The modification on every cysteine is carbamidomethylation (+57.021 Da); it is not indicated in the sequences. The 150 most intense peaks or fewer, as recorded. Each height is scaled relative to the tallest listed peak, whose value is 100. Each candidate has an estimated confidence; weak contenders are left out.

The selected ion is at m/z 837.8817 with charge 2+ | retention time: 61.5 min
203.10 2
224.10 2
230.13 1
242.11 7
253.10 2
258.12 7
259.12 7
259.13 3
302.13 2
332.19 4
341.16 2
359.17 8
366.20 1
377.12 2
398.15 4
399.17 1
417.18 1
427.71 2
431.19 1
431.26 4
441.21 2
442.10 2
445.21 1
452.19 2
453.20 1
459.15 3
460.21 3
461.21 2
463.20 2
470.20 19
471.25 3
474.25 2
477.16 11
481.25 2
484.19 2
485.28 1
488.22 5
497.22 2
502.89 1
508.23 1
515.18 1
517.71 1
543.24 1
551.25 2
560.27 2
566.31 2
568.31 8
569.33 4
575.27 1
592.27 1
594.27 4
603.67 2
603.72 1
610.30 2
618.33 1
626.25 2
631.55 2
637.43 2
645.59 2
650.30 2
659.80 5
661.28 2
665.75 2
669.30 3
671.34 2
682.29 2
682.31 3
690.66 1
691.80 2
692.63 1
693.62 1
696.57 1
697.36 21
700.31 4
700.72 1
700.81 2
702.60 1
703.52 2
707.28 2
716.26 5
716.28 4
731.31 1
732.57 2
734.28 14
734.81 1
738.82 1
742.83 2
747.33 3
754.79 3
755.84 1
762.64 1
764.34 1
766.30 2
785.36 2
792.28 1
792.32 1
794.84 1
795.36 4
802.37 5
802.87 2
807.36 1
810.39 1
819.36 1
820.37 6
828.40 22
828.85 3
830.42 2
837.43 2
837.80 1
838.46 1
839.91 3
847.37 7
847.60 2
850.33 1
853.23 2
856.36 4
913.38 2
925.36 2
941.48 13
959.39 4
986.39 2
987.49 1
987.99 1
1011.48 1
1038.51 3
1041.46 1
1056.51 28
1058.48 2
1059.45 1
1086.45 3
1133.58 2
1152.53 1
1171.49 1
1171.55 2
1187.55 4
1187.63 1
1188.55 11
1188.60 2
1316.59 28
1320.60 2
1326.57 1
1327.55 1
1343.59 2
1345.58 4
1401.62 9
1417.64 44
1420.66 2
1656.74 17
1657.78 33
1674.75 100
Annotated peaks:
* 332.19 = y3 +GQK
* 431.26 = y4 +V
* 568.31 = y5 +H
* 697.36 = y6 +E
* 828.40 = y7 +M
* 941.48 = y8 +I
* 471.25 = y8^2
* 1056.51 = y9 +D
* 1187.55 = y10 +M
* 594.27 = y10^2
* 1316.59 = y11 +E
* 1417.64 = y12 +T
* 802.37 = y13^2 +W
* 258.12 = b2 +AW
* 359.17 = b3 +T
* 488.22 = b4 +E
* 734.28 = b6 +MD
* 847.37 = b7 +I
* 810.39 = y7-H2O
* 1038.51 = y9-H2O
* 700.31 = y12-H2O^2
* 341.16 = b3-H2O
* 470.20 = b4-H2O
* 716.28 = b6-H2O
* 691.80 = b12-H2O^2
* 230.13 = a2
* 460.21 = a4
* 1674.75 = prec
* 398.15 = internal MEH
* 497.22 = internal MEHV
* 700.81 = y12-H2O^2 isotope
* 802.87 = y13^2 isotope
Matches:
1. AWTEMDIMEHVGQK - 99%
Modified residues: none
Precursor error: -3.2 ppm
Matched intensity: 56%
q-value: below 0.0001
Observed mass: 1673.749 Da
Order taken from the database: G12-K14

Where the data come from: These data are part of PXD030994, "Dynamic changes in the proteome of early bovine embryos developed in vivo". The sample material stems from Bos taurus. Peptides were generated by digestion with trypsin. Spectra were acquired on timsTOF Pro.